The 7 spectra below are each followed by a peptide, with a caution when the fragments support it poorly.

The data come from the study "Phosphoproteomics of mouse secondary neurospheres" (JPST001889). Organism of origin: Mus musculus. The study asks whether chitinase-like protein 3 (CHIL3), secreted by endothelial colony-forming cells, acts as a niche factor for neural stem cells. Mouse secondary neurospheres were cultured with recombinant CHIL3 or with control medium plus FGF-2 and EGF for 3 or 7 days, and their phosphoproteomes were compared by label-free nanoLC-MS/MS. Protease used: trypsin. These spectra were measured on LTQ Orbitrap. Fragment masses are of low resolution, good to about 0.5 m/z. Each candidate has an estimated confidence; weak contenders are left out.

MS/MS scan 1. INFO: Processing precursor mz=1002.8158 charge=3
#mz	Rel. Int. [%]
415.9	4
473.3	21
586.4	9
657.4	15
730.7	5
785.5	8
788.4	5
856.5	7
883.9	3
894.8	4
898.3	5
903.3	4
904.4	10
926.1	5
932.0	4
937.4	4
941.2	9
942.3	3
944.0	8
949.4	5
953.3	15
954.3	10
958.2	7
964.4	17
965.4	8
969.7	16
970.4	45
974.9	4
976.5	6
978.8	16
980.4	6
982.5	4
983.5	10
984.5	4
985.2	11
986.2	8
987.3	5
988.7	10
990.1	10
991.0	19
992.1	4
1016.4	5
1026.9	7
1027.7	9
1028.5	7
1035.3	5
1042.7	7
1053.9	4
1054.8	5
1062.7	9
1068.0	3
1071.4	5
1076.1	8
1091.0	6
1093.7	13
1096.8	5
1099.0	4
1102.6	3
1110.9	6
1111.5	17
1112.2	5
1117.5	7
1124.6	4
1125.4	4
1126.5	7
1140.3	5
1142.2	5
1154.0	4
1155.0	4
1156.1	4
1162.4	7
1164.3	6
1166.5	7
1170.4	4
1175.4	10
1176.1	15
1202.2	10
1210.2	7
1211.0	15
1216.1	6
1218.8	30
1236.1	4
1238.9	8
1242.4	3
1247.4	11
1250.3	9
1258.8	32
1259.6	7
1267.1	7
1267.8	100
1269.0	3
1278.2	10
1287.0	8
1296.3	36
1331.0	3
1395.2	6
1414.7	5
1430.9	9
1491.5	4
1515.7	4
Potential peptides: {"KSAEPLANTVLAS(+79.97)ETEEEGNAQALGPTAK": 0.55, "KS(+79.97)AEPLANTVLASETEEEGNAQALGPTAK": 0.30, "KSAEPLANT(+79.97)VLASETEEEGNAQALGPTAK": 0.10}
Localization is not certain.
Peak assignments for the leading candidate: [(1267.8, "b24++"), (1296.3, "y25++ or b25++"), (1258.8, "b24-H2O++"), (1218.8, "b24-H3PO4++"), (473.3, "y5"), (1111.5, "b21++"), (1211.0, "b23++"), (657.4, "y7"), (1202.2, "b23-H2O++"), (983.5, "a10"), (1175.4, "b22++"), (1027.7, "y11"), (586.4, "y6"), (1430.9, "b28++ or y28-H2O++"), (1062.7, "b21-H3PO4++"), (1076.1, "b20++"), (785.5, "y8"), (856.5, "y9"), (1126.5, "b22-H3PO4++"), (1028.5, "y11 isotope"), (1395.2, "b27++"), (949.4, "y19-H3PO4++"), (1142.2, "y23-H3PO4++"), (1414.7, "y14"), (1515.7, "y15"), (1124.6, "b11")]

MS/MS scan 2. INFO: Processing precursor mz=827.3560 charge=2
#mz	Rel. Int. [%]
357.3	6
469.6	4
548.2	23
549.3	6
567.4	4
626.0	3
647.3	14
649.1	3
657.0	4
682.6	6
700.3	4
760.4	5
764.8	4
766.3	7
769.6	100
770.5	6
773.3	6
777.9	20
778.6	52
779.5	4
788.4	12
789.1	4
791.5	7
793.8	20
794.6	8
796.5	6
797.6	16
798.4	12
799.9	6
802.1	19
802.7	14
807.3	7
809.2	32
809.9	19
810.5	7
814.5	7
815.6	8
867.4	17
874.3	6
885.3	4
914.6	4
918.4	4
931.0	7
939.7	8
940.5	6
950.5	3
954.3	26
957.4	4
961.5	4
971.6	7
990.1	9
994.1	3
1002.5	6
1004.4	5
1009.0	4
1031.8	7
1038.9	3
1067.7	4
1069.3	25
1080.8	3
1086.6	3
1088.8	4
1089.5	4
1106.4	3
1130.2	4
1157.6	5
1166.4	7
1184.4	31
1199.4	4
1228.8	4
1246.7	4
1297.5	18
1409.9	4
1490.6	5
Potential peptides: {"QDILDDSGYVS(+79.97)AYK": 0.90, "QDILDDSGYVSAY(+79.97)K": 0.10}
Localization is not certain.
Peak assignments for the leading candidate: [(769.6, "y7-H3PO4"), (778.6, "precursor-H3PO4++"), (1184.4, "y10"), (954.3, "y8"), (1069.3, "y9"), (548.2, "y4"), (1297.5, "y11"), (867.4, "y7"), (647.3, "y5"), (810.5, "y6"), (1166.4, "y10-H2O"), (971.6, "y9-H3PO4"), (357.3, "b3"), (770.5, "y7-H3PO4 isotope"), (1490.6, "b13-NH3"), (700.3, "b6"), (1089.5, "b10-NH3"), (1199.4, "y11-H3PO4"), (1246.7, "b12-H3PO4"), (1106.4, "b10"), (1086.6, "y10-H3PO4")]

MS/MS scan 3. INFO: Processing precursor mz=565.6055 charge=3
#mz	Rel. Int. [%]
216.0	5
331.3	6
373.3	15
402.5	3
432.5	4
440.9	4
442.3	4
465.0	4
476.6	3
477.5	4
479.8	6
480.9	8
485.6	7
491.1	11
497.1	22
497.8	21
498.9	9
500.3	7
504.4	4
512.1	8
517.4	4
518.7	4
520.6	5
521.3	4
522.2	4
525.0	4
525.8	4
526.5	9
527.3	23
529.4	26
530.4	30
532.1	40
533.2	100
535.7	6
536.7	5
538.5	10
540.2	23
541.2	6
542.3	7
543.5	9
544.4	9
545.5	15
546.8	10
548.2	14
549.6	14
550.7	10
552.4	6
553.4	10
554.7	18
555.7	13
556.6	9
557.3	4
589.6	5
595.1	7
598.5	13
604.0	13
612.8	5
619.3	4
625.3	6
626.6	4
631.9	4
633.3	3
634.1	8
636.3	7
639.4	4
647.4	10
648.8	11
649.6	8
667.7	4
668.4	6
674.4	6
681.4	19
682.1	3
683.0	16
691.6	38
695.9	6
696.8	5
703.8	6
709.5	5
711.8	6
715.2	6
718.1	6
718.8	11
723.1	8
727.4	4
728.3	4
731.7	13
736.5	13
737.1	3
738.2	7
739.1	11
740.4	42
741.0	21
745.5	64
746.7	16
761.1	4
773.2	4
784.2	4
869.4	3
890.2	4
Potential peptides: {"SKDASPINRWS(+79.97)PTR": 0.98}
Peak assignments: [(533.2, "precursor-H3PO4+++"), (740.4, "y12++"), (691.6, "y12-H3PO4++"), (540.2, "y4"), (683.0, "y11++"), (373.3, "y3"), (598.5, "y10-H3PO4++"), (604.0, "y9++"), (647.4, "y10++"), (634.1, "y11-H3PO4++"), (331.3, "b3"), (541.2, "y4 isotope"), (711.8, "b13-H3PO4++"), (442.3, "y4-H3PO4")]

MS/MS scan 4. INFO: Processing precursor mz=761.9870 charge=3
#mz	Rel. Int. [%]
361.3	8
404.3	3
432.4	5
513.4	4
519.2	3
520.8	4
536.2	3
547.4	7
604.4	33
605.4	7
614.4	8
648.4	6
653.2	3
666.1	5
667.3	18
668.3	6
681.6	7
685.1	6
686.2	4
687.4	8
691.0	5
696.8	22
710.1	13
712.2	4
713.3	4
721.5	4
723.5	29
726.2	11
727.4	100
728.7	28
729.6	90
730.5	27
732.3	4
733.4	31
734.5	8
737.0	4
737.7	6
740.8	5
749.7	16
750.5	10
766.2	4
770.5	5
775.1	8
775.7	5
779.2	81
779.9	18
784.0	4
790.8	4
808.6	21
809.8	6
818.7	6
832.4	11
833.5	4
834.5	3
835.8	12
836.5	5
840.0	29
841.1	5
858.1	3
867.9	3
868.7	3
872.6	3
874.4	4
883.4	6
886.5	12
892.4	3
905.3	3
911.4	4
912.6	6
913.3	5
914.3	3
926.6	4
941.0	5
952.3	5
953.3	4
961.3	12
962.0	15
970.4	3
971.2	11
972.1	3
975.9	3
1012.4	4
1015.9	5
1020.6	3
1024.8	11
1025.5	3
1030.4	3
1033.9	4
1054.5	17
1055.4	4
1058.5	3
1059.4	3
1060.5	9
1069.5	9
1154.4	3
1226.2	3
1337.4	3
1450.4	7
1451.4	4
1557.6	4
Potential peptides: {"RNLETLPSFS(+79.97)S(+79.97)DEEDSVAK": 0.75, "RNLETLPS(+79.97)FS(+79.97)SDEEDSVAK": 0.15, "RNLETLPS(+79.97)FSS(+79.97)DEEDSVAK": 0.10}
Localization is not certain.
Peak assignments for the leading candidate: [(727.4, "b6"), (729.6, "precursor-H3PO4+++"), (779.2, "y13++"), (604.4, "b10-H2O++"), (696.8, "b11++"), (886.5, "y15++"), (961.3, "y9-H3PO4"), (835.8, "y14++"), (1024.8, "b17-H2O++"), (1069.5, "b18++"), (1060.5, "b18-H2O++"), (687.4, "y11++"), (614.4, "b5"), (941.0, "b15++"), (513.4, "b4"), (1033.9, "b17++"), (1557.6, "y13"), (911.4, "b8"), (519.2, "y5"), (1059.4, "y9"), (892.4, "y8"), (1058.5, "b9"), (404.3, "y4"), (1020.6, "b18-H3PO4++")]

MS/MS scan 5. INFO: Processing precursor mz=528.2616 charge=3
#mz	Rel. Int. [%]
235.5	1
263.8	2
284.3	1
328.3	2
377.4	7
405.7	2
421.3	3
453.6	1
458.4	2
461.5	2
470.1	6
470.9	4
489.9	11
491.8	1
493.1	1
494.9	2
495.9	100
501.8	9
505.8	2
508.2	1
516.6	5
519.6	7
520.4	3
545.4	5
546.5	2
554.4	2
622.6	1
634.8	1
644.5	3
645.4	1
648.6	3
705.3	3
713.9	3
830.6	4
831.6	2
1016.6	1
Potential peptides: {"RS(+79.97)RSGEGEVSGLLR": 0.50, "RSRS(+79.97)GEGEVSGLLR": 0.50}
Localization is not certain.
Peak assignments for the leading candidate: [(495.9, "precursor-H3PO4+++"), (377.4, "b6++"), (545.4, "y5"), (830.6, "y8"), (713.9, "y13++"), (421.3, "b8-H3PO4++"), (644.5, "y6"), (648.6, "b12++"), (546.5, "y5 isotope"), (554.4, "b10-H2O++"), (328.3, "b6-H3PO4++"), (263.8, "b5-H3PO4++"), (831.6, "y8 isotope"), (1016.6, "y10"), (645.4, "y6 isotope")]

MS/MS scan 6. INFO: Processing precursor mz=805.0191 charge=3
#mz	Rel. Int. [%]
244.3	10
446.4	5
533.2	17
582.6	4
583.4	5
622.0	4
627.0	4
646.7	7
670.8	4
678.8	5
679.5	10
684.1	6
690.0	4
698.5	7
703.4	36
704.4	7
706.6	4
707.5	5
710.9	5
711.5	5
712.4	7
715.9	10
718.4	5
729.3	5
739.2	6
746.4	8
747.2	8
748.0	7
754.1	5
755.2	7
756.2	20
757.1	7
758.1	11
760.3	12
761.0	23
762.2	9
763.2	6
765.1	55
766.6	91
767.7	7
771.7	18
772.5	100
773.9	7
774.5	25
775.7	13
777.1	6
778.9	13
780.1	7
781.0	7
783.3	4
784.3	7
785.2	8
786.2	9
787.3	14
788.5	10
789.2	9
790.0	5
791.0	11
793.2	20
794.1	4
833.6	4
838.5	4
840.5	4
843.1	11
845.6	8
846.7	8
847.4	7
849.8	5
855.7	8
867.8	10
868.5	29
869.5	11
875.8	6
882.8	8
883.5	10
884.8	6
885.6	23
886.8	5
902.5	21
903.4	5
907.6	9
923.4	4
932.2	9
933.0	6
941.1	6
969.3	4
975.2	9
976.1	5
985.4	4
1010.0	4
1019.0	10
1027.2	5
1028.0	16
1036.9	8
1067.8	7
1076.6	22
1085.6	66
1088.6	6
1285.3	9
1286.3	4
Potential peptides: {"QKEDVEGVGTS(+79.97)DGEGAAGLSSDPK": 0.60, "QKEDVEGVGT(+79.97)SDGEGAAGLSSDPK": 0.35}
Localization is not certain.
Peak assignments for the leading candidate: [(772.5, "precursor-H3PO4+++"), (1085.6, "b22++"), (765.1, "y16++"), (703.4, "y7"), (868.5, "b8-NH3"), (774.5, "y8"), (885.6, "b8"), (1076.6, "b22-H2O++"), (902.5, "y10"), (533.2, "y5"), (1028.0, "b21++"), (843.1, "y18++"), (869.5, "b8-NH3 isotope"), (244.3, "y2"), (715.9, "y16-H3PO4++"), (1019.0, "b21-H2O++"), (907.6, "y19++"), (1036.9, "b22-H3PO4++"), (785.2, "b15++"), (845.6, "y9"), (712.4, "b6-NH3"), (704.4, "y7 isotope"), (941.1, "b19++"), (1088.6, "y12"), (707.5, "b14-H3PO4++"), (903.4, "y10 isotope"), (446.4, "y4")]

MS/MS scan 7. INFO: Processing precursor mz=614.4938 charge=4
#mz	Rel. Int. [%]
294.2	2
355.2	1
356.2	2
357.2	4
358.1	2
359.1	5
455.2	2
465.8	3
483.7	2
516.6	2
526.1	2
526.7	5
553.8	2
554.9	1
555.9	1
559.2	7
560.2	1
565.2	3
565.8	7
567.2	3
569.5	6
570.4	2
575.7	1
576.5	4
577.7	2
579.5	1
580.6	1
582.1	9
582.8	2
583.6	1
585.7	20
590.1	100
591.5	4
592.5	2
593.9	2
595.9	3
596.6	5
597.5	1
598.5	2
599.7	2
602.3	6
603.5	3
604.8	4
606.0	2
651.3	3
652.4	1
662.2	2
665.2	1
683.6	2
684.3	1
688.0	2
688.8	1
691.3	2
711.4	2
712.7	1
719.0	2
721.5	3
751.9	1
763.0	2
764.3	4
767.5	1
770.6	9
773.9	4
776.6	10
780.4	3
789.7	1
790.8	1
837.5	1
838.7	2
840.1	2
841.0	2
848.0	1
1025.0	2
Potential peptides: {"HNQDSQHC(+57.02)SLS(+79.97)GDEEDELFK": 0.60, "HNQDSQHC(+57.02)S(+79.97)LSGDEEDELFK": 0.20, "HNQDS(+79.97)QHC(+57.02)SLSGDEEDELFK": 0.05}
Localization is not certain.
Peak assignments for the leading candidate: [(590.1, "precursor-H3PO4++++"), (582.1, "b5"), (770.6, "b19+++"), (773.9, "b13++"), (651.3, "y5"), (780.4, "y6"), (565.2, "b5-NH3"), (294.2, "y2"), (652.4, "y5 isotope")]